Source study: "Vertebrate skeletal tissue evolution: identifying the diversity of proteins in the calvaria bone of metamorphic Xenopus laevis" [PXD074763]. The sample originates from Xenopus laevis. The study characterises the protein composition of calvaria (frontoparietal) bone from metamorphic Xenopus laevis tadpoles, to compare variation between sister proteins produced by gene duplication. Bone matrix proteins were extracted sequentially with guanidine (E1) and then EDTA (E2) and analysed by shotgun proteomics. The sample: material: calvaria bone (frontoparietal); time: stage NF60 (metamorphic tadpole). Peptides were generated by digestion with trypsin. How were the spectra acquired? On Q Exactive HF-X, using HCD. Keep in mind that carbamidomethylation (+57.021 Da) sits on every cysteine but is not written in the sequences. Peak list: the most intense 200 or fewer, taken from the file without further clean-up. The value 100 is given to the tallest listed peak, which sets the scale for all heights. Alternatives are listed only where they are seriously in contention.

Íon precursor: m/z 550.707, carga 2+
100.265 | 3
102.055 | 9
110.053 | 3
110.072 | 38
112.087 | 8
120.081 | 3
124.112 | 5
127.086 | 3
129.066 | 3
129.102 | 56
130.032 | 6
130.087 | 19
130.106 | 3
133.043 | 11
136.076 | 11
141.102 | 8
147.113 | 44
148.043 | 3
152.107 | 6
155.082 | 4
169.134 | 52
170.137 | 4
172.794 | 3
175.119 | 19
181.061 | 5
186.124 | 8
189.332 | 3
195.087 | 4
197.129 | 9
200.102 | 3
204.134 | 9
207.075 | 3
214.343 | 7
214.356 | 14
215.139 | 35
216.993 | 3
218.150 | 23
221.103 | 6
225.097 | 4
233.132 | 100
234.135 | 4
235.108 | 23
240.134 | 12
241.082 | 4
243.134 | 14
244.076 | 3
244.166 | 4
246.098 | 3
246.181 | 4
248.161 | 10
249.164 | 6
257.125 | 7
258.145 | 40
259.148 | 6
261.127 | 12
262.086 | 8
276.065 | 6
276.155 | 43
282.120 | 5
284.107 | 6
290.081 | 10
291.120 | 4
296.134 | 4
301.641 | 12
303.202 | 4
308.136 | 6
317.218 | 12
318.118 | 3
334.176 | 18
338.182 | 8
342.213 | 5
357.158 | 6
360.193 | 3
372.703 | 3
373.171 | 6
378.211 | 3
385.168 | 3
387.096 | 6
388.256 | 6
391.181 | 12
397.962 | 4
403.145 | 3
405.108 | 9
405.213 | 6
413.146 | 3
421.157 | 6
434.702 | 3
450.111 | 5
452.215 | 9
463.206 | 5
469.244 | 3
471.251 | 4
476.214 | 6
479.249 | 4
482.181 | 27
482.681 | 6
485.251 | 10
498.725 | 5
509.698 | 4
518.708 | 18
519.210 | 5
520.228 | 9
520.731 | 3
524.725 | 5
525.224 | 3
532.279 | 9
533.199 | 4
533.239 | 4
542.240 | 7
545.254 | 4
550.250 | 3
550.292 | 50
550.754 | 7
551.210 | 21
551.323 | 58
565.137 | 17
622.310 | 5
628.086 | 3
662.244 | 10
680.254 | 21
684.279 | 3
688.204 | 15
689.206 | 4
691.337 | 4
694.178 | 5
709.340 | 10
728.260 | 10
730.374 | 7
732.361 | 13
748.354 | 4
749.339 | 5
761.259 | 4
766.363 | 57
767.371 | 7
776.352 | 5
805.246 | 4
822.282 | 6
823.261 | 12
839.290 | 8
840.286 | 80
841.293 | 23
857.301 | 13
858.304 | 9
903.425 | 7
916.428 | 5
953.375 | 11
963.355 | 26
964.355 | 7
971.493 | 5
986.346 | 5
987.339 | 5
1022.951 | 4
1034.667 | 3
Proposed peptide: M[Oxidation]ICECDEK
Posterior probability: 0.99
Close rivals: none
Elemental formula: C41H69N11O18S3
Cleavages seen: 6 of 7
Measured neutral mass: 1099.399 Da
Order not fixed by the main ion series: E4-C5
Marked peaks:
233.13,a2
840.29,y6
129.10,y1-H2O
147.11,y1
276.16,y2
258.15,y2-H2O
841.29,y6 iso1
680.25,y5
130.09,y1-NH3
518.71,precursor-CH4SO 2+
565.14,int. CECD
391.18,y3
261.13,b2
823.26,y6-NH3
133.04,imm(C(cam))
953.38,y7
662.24,y5-H2O
197.13,b2-CH4SO
102.06,imm(E)
405.11,int. ECD
421.16,b3
822.28,y6-H2O
357.16,b3-CH4SO
387.10,int. ECD-H2O
373.17,y3-H2O
259.15,y2-H2O iso1
450.11,int. CEC
519.21,precursor-CH4SO 2+ iso1
761.26,b6-CH4SO
234.14,a2 iso1
533.20,y4-H2O
130.11,y1-H2O iso1
403.15,b3-H2O